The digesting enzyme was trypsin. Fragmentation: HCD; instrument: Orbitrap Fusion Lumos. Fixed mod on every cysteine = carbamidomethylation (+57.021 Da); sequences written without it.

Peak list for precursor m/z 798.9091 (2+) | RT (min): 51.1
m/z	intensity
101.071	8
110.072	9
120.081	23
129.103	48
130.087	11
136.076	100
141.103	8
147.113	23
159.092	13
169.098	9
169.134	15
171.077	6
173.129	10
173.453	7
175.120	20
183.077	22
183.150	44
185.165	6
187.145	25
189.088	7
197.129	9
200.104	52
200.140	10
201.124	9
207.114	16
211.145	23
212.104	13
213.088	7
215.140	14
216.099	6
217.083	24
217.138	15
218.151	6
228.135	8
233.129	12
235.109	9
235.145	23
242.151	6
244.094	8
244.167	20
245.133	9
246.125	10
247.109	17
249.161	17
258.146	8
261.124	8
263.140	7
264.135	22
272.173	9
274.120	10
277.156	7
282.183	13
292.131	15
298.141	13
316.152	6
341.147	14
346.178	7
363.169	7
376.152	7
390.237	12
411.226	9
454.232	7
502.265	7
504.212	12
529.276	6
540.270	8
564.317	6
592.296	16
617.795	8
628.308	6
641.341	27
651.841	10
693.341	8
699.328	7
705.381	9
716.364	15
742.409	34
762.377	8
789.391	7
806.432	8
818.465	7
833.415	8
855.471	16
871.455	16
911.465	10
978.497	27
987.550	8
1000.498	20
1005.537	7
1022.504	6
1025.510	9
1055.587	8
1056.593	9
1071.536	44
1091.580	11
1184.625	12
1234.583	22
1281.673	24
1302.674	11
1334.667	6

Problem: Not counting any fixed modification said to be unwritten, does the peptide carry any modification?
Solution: No, there is none to report.

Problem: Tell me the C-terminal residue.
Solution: R (arginine).

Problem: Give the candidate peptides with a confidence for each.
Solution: TDVPIAEEPEELVR (prob. 99%)

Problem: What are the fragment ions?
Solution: 175.120 y1, 189.088 a2, 217.083 b2, 298.141 b3-H2O, 316.152 b3, 641.341 y11 2+, 742.409 y6, 871.455 y7, 1000.498 y8, 1071.536 y9, 1184.625 y10, 1281.673 y11

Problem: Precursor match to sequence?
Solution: From the calculated m/z, 798.9094, an error of -0.4 ppm follows.